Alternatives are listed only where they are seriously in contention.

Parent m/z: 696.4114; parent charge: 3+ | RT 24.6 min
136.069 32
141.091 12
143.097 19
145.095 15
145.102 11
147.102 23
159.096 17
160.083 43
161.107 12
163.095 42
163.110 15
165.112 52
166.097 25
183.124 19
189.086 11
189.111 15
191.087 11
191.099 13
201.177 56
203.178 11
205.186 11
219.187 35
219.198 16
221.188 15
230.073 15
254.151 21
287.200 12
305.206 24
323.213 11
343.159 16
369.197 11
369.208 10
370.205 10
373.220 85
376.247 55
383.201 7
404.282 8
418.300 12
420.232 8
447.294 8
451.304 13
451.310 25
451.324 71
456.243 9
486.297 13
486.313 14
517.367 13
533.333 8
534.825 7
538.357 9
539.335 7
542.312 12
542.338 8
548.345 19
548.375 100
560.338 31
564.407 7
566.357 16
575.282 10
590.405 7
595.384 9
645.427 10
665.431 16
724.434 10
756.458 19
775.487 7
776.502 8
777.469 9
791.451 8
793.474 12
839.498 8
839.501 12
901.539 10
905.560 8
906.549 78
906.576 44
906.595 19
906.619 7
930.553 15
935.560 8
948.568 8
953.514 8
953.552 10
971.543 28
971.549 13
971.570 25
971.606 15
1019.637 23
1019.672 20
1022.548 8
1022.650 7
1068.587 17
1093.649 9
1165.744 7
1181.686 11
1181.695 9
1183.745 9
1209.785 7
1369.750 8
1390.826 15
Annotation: 451.324 -> y1+; 548.375 -> y2+; 775.487 -> y5+; 906.549 -> y6+; 1019.637 -> y7+; 376.247 -> b1+; 560.338 -> b3+; 756.458 -> b5+; 971.549 -> b7+; 1068.587 -> b8+; 1181.686 -> b9+; 1369.750 -> b11+; 839.498 -> b6-H2O+; 953.552 -> b7-H2O+
Likeliest peptide: (itraq8)-APSPVTNPLMGAVPK(itraq8)
Probability correct: 99%
Modifications: an iTRAQ 8-plex tag on the N-terminus and an iTRAQ 8-plex tag on K15
Theoretical neutral mass: 2086.2070 Da
Intensity explained: 25%
Cleavages seen: 10 of 14
Stretches of unproven order: P2-S3, P4-V5, T6-N7, A12-V13

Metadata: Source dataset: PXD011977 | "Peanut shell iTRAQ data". Sample from Arachis hypogaea. Conditions of this sample: run type: fraction series; material: shell; extract: high-pH reversed-phase peptide fraction; itraq channels: mixed treatment conditions. enzyme=trypsin. The mass spectrometer was TripleTOF 5600.